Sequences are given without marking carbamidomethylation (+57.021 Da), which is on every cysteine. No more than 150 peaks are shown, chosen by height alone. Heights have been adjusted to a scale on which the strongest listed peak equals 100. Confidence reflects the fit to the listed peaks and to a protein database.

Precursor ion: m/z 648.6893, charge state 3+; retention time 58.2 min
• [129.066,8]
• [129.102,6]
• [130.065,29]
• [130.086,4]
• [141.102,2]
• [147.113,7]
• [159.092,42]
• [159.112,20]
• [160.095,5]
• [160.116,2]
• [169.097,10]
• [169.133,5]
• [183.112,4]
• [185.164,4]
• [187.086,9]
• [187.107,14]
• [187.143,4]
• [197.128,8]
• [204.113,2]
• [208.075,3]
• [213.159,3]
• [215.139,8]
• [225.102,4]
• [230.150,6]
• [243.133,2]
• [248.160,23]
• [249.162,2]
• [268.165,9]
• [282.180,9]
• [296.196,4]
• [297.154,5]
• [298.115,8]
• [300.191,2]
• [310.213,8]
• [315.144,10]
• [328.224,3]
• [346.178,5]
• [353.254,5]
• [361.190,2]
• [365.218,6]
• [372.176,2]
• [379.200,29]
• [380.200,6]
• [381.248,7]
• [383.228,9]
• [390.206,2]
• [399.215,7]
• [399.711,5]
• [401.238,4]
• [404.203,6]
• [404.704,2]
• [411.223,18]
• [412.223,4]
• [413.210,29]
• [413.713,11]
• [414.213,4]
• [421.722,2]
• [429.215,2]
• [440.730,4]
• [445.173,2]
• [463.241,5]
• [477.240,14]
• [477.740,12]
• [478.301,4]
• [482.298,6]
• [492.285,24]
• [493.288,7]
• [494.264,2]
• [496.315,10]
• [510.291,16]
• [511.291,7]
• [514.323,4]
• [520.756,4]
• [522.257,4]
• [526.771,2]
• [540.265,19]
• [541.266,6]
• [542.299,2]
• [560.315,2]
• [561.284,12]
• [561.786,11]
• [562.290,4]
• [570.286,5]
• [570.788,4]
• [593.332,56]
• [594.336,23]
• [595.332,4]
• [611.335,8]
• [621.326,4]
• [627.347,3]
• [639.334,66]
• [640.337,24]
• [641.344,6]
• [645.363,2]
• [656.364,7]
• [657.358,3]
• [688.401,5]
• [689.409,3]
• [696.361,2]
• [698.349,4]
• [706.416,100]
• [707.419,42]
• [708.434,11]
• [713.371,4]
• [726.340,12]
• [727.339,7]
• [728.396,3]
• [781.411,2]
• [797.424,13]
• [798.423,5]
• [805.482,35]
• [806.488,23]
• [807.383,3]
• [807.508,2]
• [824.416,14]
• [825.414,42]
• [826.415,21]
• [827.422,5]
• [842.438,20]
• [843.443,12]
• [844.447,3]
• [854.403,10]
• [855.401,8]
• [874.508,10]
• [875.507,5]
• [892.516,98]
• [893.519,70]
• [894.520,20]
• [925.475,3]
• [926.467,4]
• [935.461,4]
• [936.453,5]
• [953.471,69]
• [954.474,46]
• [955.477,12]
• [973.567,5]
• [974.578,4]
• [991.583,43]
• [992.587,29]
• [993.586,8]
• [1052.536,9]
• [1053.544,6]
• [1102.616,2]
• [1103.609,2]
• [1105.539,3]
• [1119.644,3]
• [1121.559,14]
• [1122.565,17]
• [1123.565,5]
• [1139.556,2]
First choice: VPALEEWQVSVLTLMTK 95%
PTMs: none | Elemental formula: C89H146N20O26S | Calculated monoisotopic mass: 1943.0438 Da | Bonds covered: 15 of 16
Marked peaks:
- y1, 147.113
- y2, 248.160
- y3, 379.200
- y4, 492.285
- y5, 593.332
- y6, 706.416
- y7, 805.482
- y8, 892.516
- y9, 991.583
- y10, 1119.644
- b2, 197.128
- b3, 268.165
- b4, 381.248
- b5, 510.291
- b6, 639.334
- b7, 825.414
- b8, 953.471
- b9, 1052.536
- y1-H2O, 129.102
- y1-NH3, 130.086
- y2-H2O, 230.150
- y3-H2O, 361.190
- y6-H2O, 688.401
- y8-H2O, 874.508
- y9-H2O, 973.567
- y10-NH3, 1102.616
- b6-H2O, 621.326
- b8-H2O, 935.461
- b8-NH3, 936.453
- b10-H2O, 1121.559
- a2, 169.133
- a4, 353.254
- a5, 482.298
- a6, 611.335
- a7, 797.424
- a8, 925.475
- int(PA-CO), 141.102
- int(VS-CO), 159.112
- int(PA), 169.097
- int(VL-CO), 185.164
- int(VS), 187.107
- int(LT-CO), 187.143
- int(VL), 213.159
- int(LT), 215.139
- int(LE), 243.133
- int(PAL), 282.180
- int(SVL), 300.191
- int(LTL-H2O), 310.213
- int(WQ), 315.144
- int(LTL), 328.224
- int(TLM), 346.178
- int(LEE), 372.176
- int(SVLT), 401.238
- int(PALE), 411.223
- int(WQV), 414.213
- int(EEW), 445.173
- int(PALEE), 540.265
- int(PALEEW), 726.340
- immonium W, 159.092
- immonium W iso1, 160.095
- int(VS-CO) iso1, 160.116
- y2 iso1, 249.162
- y3 iso1, 380.200
- int(PALE) iso1, 412.223
- y4 iso1, 493.288
- b5 iso1, 511.291
- int(PALEE) iso1, 541.266
- y5 iso1, 594.336
- b6 iso1, 640.337
- b6 iso2, 641.344
- y6-H2O iso1, 689.409
- y6 iso1, 707.419
- int(PALEEW) iso1, 727.339
- a7 iso1, 798.423
- y7 iso1, 806.488
- b7 iso1, 826.415
- b7 iso2, 827.422
- y8-H2O iso1, 875.507
- y8 iso1, 893.519
- y8 iso2, 894.520
- b8 iso1, 954.474
- b8 iso2, 955.477
- y9-H2O iso1, 974.578
- y9 iso1, 992.587
- y9 iso2, 993.586
- b9 iso1, 1053.544
- b10-H2O iso1, 1122.565
- b10-H2O iso2, 1123.565

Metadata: Species sampled: Homo sapiens. The protein sample was treated with trypsin for digestion. Fragmentation type: HCD.